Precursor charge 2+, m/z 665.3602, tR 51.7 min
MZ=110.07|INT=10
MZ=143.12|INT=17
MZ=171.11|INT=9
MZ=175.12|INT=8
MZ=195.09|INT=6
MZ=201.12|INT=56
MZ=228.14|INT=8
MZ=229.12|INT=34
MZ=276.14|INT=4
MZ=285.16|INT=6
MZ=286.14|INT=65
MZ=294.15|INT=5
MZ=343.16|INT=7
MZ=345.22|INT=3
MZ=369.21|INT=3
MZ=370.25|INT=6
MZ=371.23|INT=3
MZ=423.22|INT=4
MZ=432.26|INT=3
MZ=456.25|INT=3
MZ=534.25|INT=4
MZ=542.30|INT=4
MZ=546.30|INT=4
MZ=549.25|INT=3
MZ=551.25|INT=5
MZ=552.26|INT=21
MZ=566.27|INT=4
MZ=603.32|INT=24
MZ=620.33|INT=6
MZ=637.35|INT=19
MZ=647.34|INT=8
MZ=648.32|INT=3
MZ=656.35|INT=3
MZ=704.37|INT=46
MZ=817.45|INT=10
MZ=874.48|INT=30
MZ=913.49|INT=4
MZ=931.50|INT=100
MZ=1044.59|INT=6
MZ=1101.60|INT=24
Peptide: DIGLGGLTGNSGLR
Match confidence: 99%
Modified residues: none; Calculated monoisotopic mass: 1328.7048 Da; Precursor mass error: +0.8 ppm; Backbone bonds with an ion: 11 of 13; Neutral mass: 1328.706 Da; Stretches of unproven order: D1-I2, G12-L13
Fragment ions: int. IG-CO = 143.12, int. IG = 171.11, y1 = 175.12, a2 = 201.12, int. GLG = 228.14, b2 = 229.12, int. GLGG = 285.16, b3 = 286.14, y3 = 345.22, y4 = 432.26, b5 = 456.25, y12-H2O 2+ = 542.30, y5 = 546.30, y6 = 603.32, p-H2O 2+ = 656.35, y7 = 704.37, y8 = 817.45, y9 = 874.48, y10-H2O = 913.49, y10 = 931.50, y12 = 1101.60

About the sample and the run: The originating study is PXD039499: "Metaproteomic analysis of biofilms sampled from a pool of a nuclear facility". The sample: organism: biofilm bacterial community (Sphingomonas, Caulobacter, Acidovorax); material: biofilm scraped from pool wall; setting: storage pool for radioactive materials in a nuclear facility. The digestion used trypsin. Mass spectrometer: Q Exactive HF.